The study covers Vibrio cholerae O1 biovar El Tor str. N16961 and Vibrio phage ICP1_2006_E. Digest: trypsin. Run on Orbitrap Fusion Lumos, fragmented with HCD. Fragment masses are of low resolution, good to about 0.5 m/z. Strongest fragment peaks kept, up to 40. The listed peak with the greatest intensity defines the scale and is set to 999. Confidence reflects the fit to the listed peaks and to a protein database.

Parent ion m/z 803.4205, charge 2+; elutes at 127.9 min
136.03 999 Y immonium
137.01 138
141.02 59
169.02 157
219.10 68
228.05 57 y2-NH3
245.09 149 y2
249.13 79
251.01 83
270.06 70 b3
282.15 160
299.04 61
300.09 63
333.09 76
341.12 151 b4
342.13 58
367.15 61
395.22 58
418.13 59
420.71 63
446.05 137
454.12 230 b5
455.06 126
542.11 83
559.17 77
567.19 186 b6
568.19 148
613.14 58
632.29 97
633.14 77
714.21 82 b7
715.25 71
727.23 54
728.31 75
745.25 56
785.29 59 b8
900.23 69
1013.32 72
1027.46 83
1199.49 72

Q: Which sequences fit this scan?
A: GDPALIM[Oxidation]ANLADYLI, firm, 99%

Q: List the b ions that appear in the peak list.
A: b3, b4, b5, b6, b7 and b8.

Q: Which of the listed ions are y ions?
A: y2.

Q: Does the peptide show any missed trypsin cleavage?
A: No missed sites.